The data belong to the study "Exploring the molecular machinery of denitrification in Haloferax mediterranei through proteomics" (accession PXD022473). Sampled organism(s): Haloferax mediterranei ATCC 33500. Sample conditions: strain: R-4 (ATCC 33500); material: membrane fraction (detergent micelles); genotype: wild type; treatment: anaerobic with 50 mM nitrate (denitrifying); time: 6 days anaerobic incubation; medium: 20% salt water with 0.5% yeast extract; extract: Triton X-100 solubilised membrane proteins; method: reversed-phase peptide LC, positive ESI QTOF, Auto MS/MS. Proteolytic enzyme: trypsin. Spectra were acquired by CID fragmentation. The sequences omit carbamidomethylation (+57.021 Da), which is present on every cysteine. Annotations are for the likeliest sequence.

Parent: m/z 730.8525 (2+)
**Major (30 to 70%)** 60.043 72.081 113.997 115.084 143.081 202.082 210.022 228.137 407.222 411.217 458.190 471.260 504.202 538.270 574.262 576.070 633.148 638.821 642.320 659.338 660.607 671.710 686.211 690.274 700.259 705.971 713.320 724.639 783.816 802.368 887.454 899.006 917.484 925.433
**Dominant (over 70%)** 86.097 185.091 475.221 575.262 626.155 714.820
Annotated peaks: 475.22: y4; 659.34: y6 +AI; 887.45: y8 +LD; 638.82: y12^2; 185.09: b2 +SP; 574.26: b6; 802.37: b8 +LD; 458.19: y4-NH3; 642.32: y6-NH3; 86.10: imm. L/I
Match: SPFGNALDAIGQDR - 90%
Calculated mass: 1459.7056 Da
Share of listed intensity explained: 28%
Cleavages seen: 4 of 13
Taxon: Haloferax mediterranei
Stretches of unproven order: S1-P2, F3-A6, L7-D8, A9-I10, G11-R14